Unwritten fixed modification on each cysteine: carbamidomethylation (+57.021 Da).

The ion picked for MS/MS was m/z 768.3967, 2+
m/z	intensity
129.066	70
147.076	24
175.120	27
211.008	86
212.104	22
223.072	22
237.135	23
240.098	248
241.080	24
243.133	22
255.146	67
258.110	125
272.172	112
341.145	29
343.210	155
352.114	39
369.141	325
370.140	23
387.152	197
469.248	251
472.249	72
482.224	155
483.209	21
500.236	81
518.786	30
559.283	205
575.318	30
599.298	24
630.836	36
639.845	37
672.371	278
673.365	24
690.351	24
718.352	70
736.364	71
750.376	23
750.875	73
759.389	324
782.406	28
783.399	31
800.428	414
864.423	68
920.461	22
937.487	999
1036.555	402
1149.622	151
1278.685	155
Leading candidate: EQELVHQLSEAPR (prob. 99%)
Monoisotopic mass: 1534.7740 Da
Share of listed intensity explained: 88%
Protein match: Glutamine--fructose-6-phosphate aminotransferase [isomerizing] (glmS, Q577Y1)
Residues: 428-440
Organism: Brucella abortus
Measured neutral mass: 1534.779 Da
Peaks accounted for:
y1	175.120
y2	272.172
y3	343.210
y4	472.249
y5	559.283
y6	672.371
y7	800.428
y8	937.487
y8++	469.248
y9	1036.555
y9++	518.786
y10++	575.318
y11	1278.685
y11++	639.845
b2	258.110
b3	387.152
b4	500.236
b6	736.364
b7	864.423
y2-NH3	255.146
y7-NH3	783.399
y8-NH3	920.461
y11-H2O++	630.836
b2-H2O	240.098
b2-NH3	241.080
b3-H2O	369.141
b4-H2O	482.224
b4-NH3	483.209
b6-H2O	718.352
p-H2O++	759.389
internal-VH	237.135
internal-EL	243.133

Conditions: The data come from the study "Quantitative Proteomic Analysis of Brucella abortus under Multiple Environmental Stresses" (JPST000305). organism=Brucella abortus. Sample details: strain: 104-M; material: cells. For digestion, trypsin was used. Note that the instrument was Q Exactive.